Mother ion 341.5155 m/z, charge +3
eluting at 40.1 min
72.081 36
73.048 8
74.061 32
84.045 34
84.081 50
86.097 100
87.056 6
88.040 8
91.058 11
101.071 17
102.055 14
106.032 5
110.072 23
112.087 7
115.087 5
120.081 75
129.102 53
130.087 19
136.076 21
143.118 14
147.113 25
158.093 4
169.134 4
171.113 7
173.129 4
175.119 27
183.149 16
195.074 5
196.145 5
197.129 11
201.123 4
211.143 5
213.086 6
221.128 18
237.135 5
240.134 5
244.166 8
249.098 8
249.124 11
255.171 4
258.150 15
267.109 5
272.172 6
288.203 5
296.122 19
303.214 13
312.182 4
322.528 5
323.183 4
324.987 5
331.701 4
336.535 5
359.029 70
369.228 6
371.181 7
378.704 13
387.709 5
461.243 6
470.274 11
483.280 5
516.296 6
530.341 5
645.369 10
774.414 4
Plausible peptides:
1) TFEDNIRK (99%)
Modifications: none
Molecular formula: C44H71N13O15
Precursor mass error: +5.3 ppm
Matched intensity: 54%
Bond coverage: 6 of 7
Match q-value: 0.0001
Source protein: Crooked neck-like protein 1 (CRNKL1, Q9BZJ0)
Location: 230-237
Measured neutral mass: 1021.525 Da
Ion assignments: y1 at 147.11, y1^2 at 74.06, y2 at 303.21, y4 at 530.34, y5 at 645.37, y5^2 at 323.18, y6 at 774.41, y6^2 at 387.71, y7^2 at 461.24, b2 at 249.12, y1-H2O at 129.10, y1-NH3 at 130.09, y6-H2O^2 at 378.70, a2 at 221.13, imm. E-H2O at 84.05, imm. K-NH3 at 84.08, imm. L/I at 86.10, imm. N at 87.06, imm. D at 88.04, imm. E at 102.06, imm. R-NH3 at 112.09, imm. F at 120.08

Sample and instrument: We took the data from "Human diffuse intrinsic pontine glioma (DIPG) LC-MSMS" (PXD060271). The material is from Homo sapiens. Digest: trypsin. Instrument used: Q Exactive HF. Fragmentation used: HCD.